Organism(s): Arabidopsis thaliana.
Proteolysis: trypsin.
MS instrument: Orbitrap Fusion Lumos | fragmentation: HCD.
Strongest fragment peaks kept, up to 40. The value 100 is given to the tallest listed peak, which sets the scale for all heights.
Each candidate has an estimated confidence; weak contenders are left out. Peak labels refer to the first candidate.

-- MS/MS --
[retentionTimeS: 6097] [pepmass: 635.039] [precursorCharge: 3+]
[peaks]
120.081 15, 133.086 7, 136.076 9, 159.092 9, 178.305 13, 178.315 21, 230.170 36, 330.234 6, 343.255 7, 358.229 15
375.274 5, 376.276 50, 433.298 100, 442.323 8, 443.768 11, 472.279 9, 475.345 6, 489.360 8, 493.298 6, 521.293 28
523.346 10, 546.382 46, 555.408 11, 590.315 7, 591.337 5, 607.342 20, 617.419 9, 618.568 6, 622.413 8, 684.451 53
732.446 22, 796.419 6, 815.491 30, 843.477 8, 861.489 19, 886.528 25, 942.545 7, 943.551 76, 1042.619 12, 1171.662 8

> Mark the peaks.
y1 +K(+229.16): 376.276
y2 +G: 433.298
y3 +L: 546.382
y4 +A: 617.419
y5 +N(+0.98): 732.446
y6 +E: 861.489
b1 +(+229.16)-I: 343.255
b2 +V: 442.323
b3 +L: 555.408
b4 +E: 684.451
b5 +M: 815.491
b6 +A: 886.528
b7 +G: 943.551
b8 +V: 1042.619
b9 +E: 1171.662
y6-H2O: 843.477
y7-H2O: 942.545
tag ion: 230.170

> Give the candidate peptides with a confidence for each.
(+229.16)-IVLEMAGVEN(+0.98)ALGK(+229.16) (confident, 99%)

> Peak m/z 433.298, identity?
Peak at m/z 433.298, assigned y2: the last 2 residues (GK), charge 1+.

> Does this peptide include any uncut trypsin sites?
It has none.

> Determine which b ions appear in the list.
b1, b2, b3, b4, b5, b6, b7, b8 and b9.

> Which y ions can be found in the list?
y1, y2, y3, y4, y5 and y6.